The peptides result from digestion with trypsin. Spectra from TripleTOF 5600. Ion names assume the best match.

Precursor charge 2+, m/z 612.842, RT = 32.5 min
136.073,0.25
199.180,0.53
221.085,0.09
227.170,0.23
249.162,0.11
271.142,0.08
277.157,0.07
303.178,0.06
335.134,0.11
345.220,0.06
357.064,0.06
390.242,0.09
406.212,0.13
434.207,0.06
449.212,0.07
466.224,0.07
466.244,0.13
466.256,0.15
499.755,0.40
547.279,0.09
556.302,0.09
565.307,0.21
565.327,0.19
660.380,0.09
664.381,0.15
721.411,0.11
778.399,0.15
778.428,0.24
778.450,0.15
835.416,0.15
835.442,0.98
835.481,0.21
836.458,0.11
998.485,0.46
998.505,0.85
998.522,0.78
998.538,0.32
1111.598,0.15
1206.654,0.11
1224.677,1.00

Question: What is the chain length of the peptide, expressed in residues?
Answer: Number of residues: 12.

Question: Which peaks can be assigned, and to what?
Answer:
ion	m/z
y3 +GAR	303.178
y4 +Y	466.244
y5 +V	565.307
y6 +V	664.381
y7 +G	721.411
y8 +G	778.428
y9 +G	835.442
y10 +Y	998.505
y10²⁺	499.755
y11 +L	1111.598
y11²⁺	556.302
b3 +LLY	390.242
b7	660.380
y4-NH3	449.212
a2	199.180
parent	1224.677
LY-CO internal	249.162
GGGV internal	271.142
LY internal	277.157
YGGG internal	335.134

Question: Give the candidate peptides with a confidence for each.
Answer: LLYGGGVVYGAR, confident

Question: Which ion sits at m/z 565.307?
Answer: What appears at m/z 565.307 is y5, namely the last 5 residues (VYGAR), charge 1+.

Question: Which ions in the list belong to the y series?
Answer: y3, y4, y5, y6, y7, y8, y9, y10 and y11.